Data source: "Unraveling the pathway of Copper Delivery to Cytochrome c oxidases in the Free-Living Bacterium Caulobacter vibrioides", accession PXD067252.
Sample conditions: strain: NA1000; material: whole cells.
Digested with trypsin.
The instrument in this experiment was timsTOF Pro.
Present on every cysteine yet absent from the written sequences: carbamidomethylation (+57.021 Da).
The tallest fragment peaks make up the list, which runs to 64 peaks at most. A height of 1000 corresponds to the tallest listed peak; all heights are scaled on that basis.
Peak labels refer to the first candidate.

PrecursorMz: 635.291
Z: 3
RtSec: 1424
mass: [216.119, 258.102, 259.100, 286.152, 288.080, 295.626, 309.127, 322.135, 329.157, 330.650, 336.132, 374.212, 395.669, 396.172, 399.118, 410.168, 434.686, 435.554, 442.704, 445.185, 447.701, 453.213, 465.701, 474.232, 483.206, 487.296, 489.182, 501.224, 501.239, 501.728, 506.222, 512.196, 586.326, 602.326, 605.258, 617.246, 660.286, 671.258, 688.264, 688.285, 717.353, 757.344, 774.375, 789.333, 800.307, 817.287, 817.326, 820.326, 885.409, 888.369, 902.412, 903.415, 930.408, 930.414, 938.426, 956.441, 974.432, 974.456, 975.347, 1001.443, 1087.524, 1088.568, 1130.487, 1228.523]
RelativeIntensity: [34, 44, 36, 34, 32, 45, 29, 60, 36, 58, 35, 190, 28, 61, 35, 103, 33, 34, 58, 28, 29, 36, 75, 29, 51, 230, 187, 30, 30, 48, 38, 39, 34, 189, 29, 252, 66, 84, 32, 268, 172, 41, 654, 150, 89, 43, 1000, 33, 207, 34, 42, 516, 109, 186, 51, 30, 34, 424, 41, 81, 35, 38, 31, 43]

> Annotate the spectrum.
mz,ion
374.21,y4
487.30,y5
602.33,y6
717.35,y7
774.38,y8
903.42,y9
974.46,y10
1087.52,y11
489.18,b4
617.25,b5
309.13,b5^2
688.29,b6
817.33,b7
930.41,b8
465.70,b8^2
1001.44,b9
501.22,b9^2
1130.49,b10
286.15,y3-NH3
757.34,y8-NH3
885.41,y9-H2O
956.44,y10-H2O
671.26,b6-NH3
336.13,b6-NH3^2
800.31,b7-NH3
660.29,a6
789.33,a7
902.41,a8
288.08,internal GDD
329.16,internal RGD

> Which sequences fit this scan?
CRGDQAEIAEGDDIAAGR
Conf.: 0.99
Alternatives: none close

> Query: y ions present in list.
y4, y5, y6, y7, y8, y9, y10 and y11.